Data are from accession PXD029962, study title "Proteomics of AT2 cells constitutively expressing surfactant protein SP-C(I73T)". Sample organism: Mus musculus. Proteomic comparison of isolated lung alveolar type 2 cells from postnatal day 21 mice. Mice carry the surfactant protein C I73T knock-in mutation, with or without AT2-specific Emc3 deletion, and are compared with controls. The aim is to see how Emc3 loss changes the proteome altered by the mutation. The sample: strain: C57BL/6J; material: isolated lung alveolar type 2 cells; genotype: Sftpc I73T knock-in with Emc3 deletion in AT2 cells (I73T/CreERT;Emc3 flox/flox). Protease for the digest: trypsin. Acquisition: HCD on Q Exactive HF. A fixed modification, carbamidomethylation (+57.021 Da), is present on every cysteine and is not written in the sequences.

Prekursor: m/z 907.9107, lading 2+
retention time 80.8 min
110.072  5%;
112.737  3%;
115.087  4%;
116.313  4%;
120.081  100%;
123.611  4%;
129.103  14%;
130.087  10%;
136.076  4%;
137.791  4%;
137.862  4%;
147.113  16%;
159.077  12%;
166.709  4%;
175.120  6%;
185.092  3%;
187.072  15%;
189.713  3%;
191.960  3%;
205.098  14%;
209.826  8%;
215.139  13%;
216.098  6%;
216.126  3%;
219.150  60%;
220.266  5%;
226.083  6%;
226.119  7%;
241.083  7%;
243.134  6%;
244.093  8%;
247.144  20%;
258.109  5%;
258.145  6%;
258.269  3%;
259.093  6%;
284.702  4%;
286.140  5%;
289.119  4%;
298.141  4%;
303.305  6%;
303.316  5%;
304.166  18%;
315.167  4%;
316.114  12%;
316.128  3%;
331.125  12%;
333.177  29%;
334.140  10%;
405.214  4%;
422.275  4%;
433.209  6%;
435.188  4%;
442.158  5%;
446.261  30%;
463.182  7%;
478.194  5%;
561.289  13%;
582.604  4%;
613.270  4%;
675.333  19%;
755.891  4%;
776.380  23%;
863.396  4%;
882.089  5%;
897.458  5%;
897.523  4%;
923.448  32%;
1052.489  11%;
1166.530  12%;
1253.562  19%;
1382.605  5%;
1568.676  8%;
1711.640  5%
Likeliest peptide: VFGEESNEFTNDLGEK
Probability: 99%
Modified residues: none; Precursor mass error: +3.4 ppm; Observed mass: 1813.807 Da
Annotation:
ion	m/z
y1	147.113
y3	333.177
y4	446.261
y5	561.289
y6	675.333
y7	776.380
y8	923.448
y9	1052.489
y10	1166.530
y11	1253.562
y12	1382.605
y14	1568.676
b2	247.144
b3	304.166
b4	433.209
y1-H2O	129.103
y1-NH3	130.087
y2-H2O	258.145
y3-H2O	315.167
a2	219.150
a4	405.214
internal GE-CO	159.077
internal GE	187.072
internal FG	205.098
internal TN	216.098
internal NE-H2O	226.083
internal EE-H2O	241.083
internal NE	244.093
internal EE	259.093
internal DLG	286.140
internal GEE	316.114
internal FGE-H2O	316.128
internal ESN	331.125
internal FGE	334.140
internal FGEE	463.182
internal SNEF	478.194
Imm-F	120.081